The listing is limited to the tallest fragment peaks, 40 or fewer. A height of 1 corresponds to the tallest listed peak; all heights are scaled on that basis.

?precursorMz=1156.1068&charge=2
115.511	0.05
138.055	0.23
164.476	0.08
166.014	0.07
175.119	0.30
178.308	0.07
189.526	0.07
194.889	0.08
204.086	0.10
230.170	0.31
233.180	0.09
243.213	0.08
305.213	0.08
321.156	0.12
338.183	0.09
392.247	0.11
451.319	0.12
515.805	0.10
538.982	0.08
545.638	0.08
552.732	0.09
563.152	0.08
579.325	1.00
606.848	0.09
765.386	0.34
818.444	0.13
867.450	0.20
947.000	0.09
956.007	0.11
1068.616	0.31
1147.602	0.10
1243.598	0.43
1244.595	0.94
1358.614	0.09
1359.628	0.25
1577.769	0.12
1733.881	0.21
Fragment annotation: 175.119 (y1), 338.183 (y2), 579.325 (y4), 765.386 (y6), 1243.598 (y10), 1358.614 (y11), 392.247 (b1), 1068.616 (b4), 321.156 (y2-NH3), 1147.602 (precursor-NH3 2+), 305.213 (tag ion)
Candidate sequences:
#1 (tmtpro)-SK(tmtpro)EDSVYEADLQYR | 99%
PTMs: a TMTpro tag on the N-terminus and a TMTpro tag on K2; Explained intensity: 43%; Species: Mus musculus; Order not fixed by the main ion series: K2-E3, S5-E8, A9-D10, L11-Q12

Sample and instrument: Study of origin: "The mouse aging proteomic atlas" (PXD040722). Organism of origin: Mus musculus. The sample: strain: C57BL/6J; genotype: wild type; mixed in run: ages 6, 15, 24 and 30 months. The enzyme used for digestion was trypsin. Instrument | Orbitrap Fusion Lumos.